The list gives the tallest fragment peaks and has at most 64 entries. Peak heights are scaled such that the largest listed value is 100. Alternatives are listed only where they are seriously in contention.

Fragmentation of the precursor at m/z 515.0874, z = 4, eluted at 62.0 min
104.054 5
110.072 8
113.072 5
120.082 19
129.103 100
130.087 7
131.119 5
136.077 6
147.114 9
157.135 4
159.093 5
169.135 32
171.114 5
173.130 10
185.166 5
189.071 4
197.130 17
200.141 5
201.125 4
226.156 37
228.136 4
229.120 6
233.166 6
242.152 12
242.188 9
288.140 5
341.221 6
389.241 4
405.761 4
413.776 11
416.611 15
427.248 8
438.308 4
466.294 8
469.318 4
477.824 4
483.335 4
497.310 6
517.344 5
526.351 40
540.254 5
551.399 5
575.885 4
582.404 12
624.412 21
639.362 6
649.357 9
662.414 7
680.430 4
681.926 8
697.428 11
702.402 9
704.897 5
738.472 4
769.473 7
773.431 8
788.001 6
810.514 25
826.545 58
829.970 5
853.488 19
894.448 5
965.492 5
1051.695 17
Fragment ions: 147.114 = y1 +K, 389.241 = y3 +IE, 826.545 = y7, 413.776 = y7^2+, 477.824 = y8^2+ +K, 1051.695 = y9 +P, 526.351 = y9^2+, 575.885 = y10^2+ +V, 624.412 = y11^2+ +P, 416.611 = y11^3+, 681.926 = y12^2+ +D, 738.472 = y13^2+ +L, 788.001 = y14^2+ +V, 242.188 = b2 +IK, 483.335 = b4 +LQ, 582.404 = b5 +V, 810.514 = b7 +LD, 405.761 = b7^2+, 129.103 = y1-H2O, 130.087 = y1-NH3, 169.135 = b3-H2O^2+, 233.166 = b4-H2O^2+, 197.130 = internal PV, 200.141 = internal QV-CO, 201.125 = internal LD-CO, 226.156 = internal PK, 228.136 = internal QV, 229.120 = internal LD, 242.152 = internal LQ, 341.221 = internal LQV, 438.308 = internal KPVI, 469.318 = internal KLQV, 551.399 = internal PVIKI
Interpretation: IKLQVLDPVPKPVIKIEK [very high]
Molecular formula: C98H173N23O24
Theoretical neutral mass: 2056.3024 Da
Error: +8.8 ppm
Explained intensity: 70%
Source protein: CD48 antigen (CD48, P09326)
Organism: Homo sapiens
Measured neutral mass: 2056.320 Da
Stretches of unproven order: I1-K2, L3-Q4, P12-K15, I16-E17

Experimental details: Taxon: Homo sapiens. Experimental condition: extract: whole proteome; method: triplex SILAC (light/medium/heavy), basic reversed-phase fractionation, Q Exactive; silac mix: light DMSO, medium lenalidomide 1 uM, heavy lenalidomide 10 uM; fraction: 23. The proteins underwent trypsin digestion. Fragmentation | HCD.